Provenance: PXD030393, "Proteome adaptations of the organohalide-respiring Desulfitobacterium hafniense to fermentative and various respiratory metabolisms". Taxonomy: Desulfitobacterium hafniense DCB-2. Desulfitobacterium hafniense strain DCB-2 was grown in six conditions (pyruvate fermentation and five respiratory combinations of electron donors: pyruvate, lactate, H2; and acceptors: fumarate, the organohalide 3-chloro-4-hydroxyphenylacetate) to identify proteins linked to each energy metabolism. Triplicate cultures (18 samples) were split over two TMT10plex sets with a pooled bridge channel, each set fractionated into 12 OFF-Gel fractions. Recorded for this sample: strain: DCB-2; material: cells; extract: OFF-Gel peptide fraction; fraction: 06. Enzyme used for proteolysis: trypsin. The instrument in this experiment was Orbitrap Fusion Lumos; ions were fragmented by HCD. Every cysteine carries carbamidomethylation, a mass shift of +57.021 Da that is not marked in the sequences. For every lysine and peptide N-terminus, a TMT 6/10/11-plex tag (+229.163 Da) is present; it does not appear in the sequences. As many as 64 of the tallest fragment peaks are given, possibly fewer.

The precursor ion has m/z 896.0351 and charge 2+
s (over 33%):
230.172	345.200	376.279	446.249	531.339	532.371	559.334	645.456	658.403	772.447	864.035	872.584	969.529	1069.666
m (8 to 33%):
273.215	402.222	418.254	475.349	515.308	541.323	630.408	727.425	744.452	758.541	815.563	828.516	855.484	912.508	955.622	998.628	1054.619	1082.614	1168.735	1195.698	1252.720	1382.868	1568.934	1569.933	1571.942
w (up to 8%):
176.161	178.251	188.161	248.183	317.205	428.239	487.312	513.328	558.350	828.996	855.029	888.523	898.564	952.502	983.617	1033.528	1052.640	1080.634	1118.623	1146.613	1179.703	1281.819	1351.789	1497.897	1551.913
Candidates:
  DTIVNM(ox)GGLLGVK (near certain, 99%)
Mods: oxidation on M6
Formula: C73[13C]8H141N17[15N]2O23S
Precursor mass error: +10.0 ppm
Intensity explained: 84%
Source protein: Tryptophanase (tnaA, Q24Q61)
Location: 265-277
Precursor neutral mass: 1790.056 Da
Assignments: 864.035 parent-CH4SO++, 559.334 b3, 446.249 b2, 532.371 y3, 376.279 y1, 658.403 b4, 230.172 tag ion, 345.200 b1, 531.339 a3, 772.447 b5, 1069.666 y9-CH4SO, 872.584 y7, 645.456 y4, 969.529 b8-CH4SO, 418.254 a2, 955.622 y8-CH4SO, 1168.735 y10-CH4SO, 1082.614 b9-CH4SO, 744.452 a5, 630.408 a4, 475.349 y2, 1195.698 b10-CH4SO, 815.563 y6, 1252.720 b11-CH4SO, 855.484 b6-CH4SO, 758.541 y5, 541.323 b3-H2O, 912.508 b7-CH4SO, 1382.868 y12-CH4SO, 428.239 b2-H2O, 1351.789 b12-CH4SO, 1033.528 b8, 1281.819 y11-CH4SO, 1146.613 b9, 1118.623 a9, 317.205 a1